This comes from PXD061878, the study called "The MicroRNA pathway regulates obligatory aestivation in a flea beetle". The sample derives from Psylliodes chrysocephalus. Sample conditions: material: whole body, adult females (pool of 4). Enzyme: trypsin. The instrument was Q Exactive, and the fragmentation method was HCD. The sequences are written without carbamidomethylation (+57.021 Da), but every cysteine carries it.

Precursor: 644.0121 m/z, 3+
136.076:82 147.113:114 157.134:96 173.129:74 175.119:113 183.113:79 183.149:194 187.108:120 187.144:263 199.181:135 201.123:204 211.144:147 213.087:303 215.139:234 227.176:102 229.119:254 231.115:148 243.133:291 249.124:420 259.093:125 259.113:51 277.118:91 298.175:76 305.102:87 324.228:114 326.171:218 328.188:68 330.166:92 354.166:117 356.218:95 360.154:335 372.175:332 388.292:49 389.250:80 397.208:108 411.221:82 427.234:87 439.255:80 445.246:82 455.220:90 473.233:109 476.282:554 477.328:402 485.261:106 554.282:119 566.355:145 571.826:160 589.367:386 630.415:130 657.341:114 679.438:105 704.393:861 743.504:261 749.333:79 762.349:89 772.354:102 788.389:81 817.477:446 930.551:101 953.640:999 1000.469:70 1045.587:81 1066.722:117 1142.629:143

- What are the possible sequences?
  LDVSIEMPDILDISTLR (confidence 0.99)

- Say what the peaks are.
  175.12,y1
201.12,a2
229.12,b2
326.17,int. PDI
328.19,b3
330.17,int. SIE
389.25,y3
397.21,b4-H2O
439.26,int. PDIL
476.28,y4
554.28,int. PDILD
571.83,y10²⁺
589.37,y5
657.34,b6
704.39,y6
788.39,b7
817.48,y7
930.55,y8
1000.47,b9
1045.59,y9
1142.63,y10

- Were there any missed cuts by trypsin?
  No missed sites.

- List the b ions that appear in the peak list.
  b2, b3, b6, b7 and b9.